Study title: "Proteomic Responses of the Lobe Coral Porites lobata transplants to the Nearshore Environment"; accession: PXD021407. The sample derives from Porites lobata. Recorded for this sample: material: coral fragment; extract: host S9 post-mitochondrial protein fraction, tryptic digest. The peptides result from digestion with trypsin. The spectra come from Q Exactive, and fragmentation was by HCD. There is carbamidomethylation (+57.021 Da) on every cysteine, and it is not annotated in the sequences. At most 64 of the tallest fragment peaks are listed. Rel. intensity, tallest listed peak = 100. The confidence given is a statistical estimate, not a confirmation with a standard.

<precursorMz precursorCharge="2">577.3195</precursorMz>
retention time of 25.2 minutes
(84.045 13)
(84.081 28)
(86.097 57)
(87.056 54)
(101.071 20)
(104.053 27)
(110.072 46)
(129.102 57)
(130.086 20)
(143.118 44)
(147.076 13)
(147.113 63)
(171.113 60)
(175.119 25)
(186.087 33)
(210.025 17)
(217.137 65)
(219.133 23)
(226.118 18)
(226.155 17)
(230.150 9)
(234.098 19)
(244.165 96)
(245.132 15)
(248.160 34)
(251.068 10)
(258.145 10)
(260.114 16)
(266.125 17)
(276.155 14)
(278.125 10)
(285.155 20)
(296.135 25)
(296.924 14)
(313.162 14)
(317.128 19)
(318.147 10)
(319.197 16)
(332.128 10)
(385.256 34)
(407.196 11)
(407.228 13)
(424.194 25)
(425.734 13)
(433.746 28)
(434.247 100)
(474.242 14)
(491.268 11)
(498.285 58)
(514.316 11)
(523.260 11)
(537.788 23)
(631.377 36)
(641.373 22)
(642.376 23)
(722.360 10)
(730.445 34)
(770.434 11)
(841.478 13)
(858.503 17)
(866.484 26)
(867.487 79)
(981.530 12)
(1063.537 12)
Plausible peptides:
* GTHQVGAALATK 99%
Precursor mass error: -0.6 ppm | Bond coverage: 8 of 11 | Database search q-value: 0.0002
Annotation:
147.11,y1
248.16,y2
319.20,y3
631.38,y7
730.45,y8
858.50,y9
498.29,y10++
296.14,b3
424.19,b4
523.26,b5
722.36,b8
129.10,y1-H2O
130.09,y1-NH3
230.15,y2-H2O
841.48,y9-NH3
278.13,b3-H2O
285.16,internal QVG
84.05,Q-NH3 immonium
84.08,K-NH3 immonium
86.10,L/I immonium
101.07,Q immonium
110.07,H immonium